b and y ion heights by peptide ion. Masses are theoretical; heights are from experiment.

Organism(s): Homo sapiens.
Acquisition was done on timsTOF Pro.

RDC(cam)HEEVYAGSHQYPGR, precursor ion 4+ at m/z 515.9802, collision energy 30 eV
232.140 22 y2
272.135 48 b2
329.193 48 y3
349.637 39 b5^2
379.191 52 y6^2
414.159 28 b6^2
432.166 48 b3
451.217 44 y8^2
463.693 50 b7^2
486.736 53 y9^2
492.257 21 y4
545.225 68 b8^2
569.225 43 b4
620.315 49 y5
698.267 58 b5
757.374 41 y6
827.310 8 b6
926.378 8 b7
972.465 100 y9

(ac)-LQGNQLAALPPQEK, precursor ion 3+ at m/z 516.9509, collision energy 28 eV
391.724 66 y7^2
427.243 100 y8^2
455.225 81 b4
483.785 45 y9^2
583.283 59 b5
696.367 79 b6
697.375 14 y13^2
767.405 54 b7
782.441 65 y7
853.478 76 y8
966.562 41 y9

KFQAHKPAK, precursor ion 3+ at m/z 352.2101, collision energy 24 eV
218.150 31 y2
276.171 31 b2
306.666 28 b5^2
315.203 100 y3
326.200 41 y6^2
390.230 29 y7^2
404.229 5 b3
443.298 32 y4
475.266 11 b4
580.357 24 y5
612.325 15 b5
651.394 5 y6
740.420 10 b6
779.452 13 y7

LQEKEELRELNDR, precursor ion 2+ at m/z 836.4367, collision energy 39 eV
290.146 12 y2
371.193 58 b3
517.273 59 y4
628.330 100 b5
646.315 24 y5
757.373 31 b6
1044.543 27 y8
1155.600 32 b9
1382.727 46 b11
1497.754 44 b12

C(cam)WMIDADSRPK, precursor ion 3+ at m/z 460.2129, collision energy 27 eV
244.153 63 y4^2
244.166 65 y2
347.117 75 b2
400.267 30 y3
451.241 20 y8^2
478.158 33 b3
487.299 65 y4
516.761 100 y9^2
568.237 28 b9^2
591.242 42 b4
602.326 45 y5
673.363 77 y6
706.269 9 b5
788.390 57 y7
901.474 46 y8
1032.514 22 y9

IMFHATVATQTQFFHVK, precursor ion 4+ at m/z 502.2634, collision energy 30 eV
351.176 78 b6^2
383.240 68 y3
392.200 67 b3
400.710 89 b7^2
436.228 66 b8^2
529.259 63 b4
530.309 28 y4
600.296 36 b5
601.305 71 b11^2
677.377 100 y5
701.344 64 b6
800.412 63 b7
805.436 64 y6
871.449 26 b8
906.483 61 y7
972.497 29 b9
1034.542 30 y8

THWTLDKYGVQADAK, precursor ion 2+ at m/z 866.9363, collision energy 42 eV
218.150 100 y2
333.177 49 y3
404.214 15 y4
425.193 100 b3
526.241 46 b4
639.325 37 b5
688.362 38 y7
754.352 76 b6
882.447 16 b7

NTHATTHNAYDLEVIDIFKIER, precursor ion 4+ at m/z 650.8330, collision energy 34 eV
304.162 43 y2
346.708 34 y5^2
353.157 58 b3
382.178 31 b7^2
403.250 29 y6^2
417.246 93 y3
424.194 29 b4
439.199 47 b8^2
460.764 45 y7^2
474.718 38 b9^2
517.306 71 y8^2
525.242 35 b5
545.341 90 y4
556.249 36 b10^2
566.840 53 y9^2
613.763 100 b11^2
626.289 21 b6
631.361 50 y10^2
670.305 31 b12^2
687.903 7 y11^2
692.409 82 y5
734.826 40 b13^2
745.417 71 y12^2
763.348 47 b7
784.360 46 b14^2
805.493 17 y6
826.948 28 y13^2
877.391 34 b8
898.416 45 b16^2
920.520 58 y7
988.018 16 y16^2
1033.604 49 y8
1111.492 34 b10
1124.584 18 y19^2
1132.672 34 y9
1226.518 26 b11
1261.715 16 y10
1468.645 32 b13

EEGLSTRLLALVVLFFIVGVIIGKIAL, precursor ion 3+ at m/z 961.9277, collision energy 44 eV
429.198 24 b4
500.277 100 b9^2
501.340 73 y5
535.796 88 b10^2
592.338 32 b11^2
641.872 72 b12^2
691.406 29 b13^2
727.508 28 y7
747.948 25 b14^2
821.482 31 b15^2
883.598 46 y9
895.017 44 b16^2
951.559 23 b17^2
1029.604 27 b19^2
1070.584 22 b10
1381.805 11 b13

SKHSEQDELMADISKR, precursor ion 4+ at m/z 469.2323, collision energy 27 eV
390.246 17 y3
406.680 100 b7^2
471.202 58 b8^2
503.330 48 y4
527.744 38 b9^2
618.357 98 y5
689.394 28 y6
820.435 22 y7
941.396 8 b8

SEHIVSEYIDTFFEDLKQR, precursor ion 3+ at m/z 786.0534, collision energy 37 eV
327.166 32 b6^2
354.141 87 b3
431.272 35 y3
467.225 100 b4
468.251 55 y7^2
529.761 33 b9^2
541.785 48 y8^2
544.357 31 y4
566.293 58 b5
592.309 25 y9^2
637.799 29 b11^2
653.325 7 b6
659.383 48 y5
782.368 30 b7
784.867 16 b13^2
787.896 36 y12^2
788.426 17 y6
849.388 37 b14^2
852.417 7 y13^2
895.933 30 y14^2
935.495 41 y7
945.431 50 b8
945.468 59 y15^2
1002.010 41 y16^2
1058.515 34 b9
1070.539 50 y17^2
1082.563 17 y8
1173.542 32 b10
1183.611 29 y9
1298.638 19 y10

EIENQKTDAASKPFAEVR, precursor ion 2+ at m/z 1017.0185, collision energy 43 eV
274.187 95 y2
403.230 79 y3
474.267 57 y4
486.219 100 b4
621.336 43 y5
718.388 34 y6
843.421 49 b7
846.483 36 y7
958.448 41 b8
1075.589 16 y10
1100.522 84 b10
1190.616 39 y11

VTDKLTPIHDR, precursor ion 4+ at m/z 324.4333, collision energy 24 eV
290.146 100 y2
319.174 55 y5^2
427.205 85 y3
540.289 57 y4
637.342 100 y5
738.389 42 y6
851.473 45 y7

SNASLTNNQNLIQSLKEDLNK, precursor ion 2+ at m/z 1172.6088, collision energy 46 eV
374.240 25 y3
473.235 12 b5
489.267 48 y4
618.309 48 y5
746.404 100 y6
946.520 38 y8
1074.579 47 y9
1187.663 28 y10